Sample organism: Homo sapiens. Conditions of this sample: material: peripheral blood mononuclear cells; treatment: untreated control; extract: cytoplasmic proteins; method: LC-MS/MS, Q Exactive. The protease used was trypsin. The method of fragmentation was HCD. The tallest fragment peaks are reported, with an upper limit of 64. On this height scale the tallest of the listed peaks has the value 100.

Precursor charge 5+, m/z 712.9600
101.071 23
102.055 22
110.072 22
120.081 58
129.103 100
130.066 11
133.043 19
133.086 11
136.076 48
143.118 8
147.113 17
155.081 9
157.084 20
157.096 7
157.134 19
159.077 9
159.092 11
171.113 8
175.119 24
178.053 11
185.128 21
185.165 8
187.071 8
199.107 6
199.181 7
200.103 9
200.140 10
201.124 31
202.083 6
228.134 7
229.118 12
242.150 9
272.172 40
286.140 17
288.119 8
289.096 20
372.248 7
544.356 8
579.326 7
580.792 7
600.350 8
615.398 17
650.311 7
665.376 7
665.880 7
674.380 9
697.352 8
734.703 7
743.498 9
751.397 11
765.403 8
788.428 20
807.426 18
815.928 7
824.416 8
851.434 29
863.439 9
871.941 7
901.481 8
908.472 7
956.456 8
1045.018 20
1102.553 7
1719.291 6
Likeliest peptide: KTFPTVNPSTGEVIC(+57.02)QVAEGDKEDVDKAVKAAR at M+1
Match confidence: 85%
Mods: carbamidomethylation on C15 | Elemental formula: C152H251N43O53S | Protein match: Aldehyde dehydrogenase, mitochondrial (ALDH2, P05091) | Residues: 52-84 | Organism: Homo sapiens | Neutral mass: 3559.764 Da (M+1 peak)
Annotation: F immonium = 120.081 | y16 2+ = 851.434 | y1 = 175.119 | Q immonium = 101.071 | E immonium = 102.055 | y19 2+ = 1045.018 | b7 = 788.428 | C(cam) immonium = 133.043 | y15-NH3 2+ = 807.426 | int(PST) = 286.140 | y6 = 615.398 | y14 2+ = 751.397 | y7 = 743.498 | b6 = 674.380 | y24 3+ = 863.439 | y5 = 544.356 | int(TGE) = 288.119 | y12 2+ isotope = 665.880 | y20 3+ = 734.703 | y7 2+ = 372.248 | y12 2+ = 665.376 | b16-NH3 2+ = 871.941 | y15 2+ = 815.928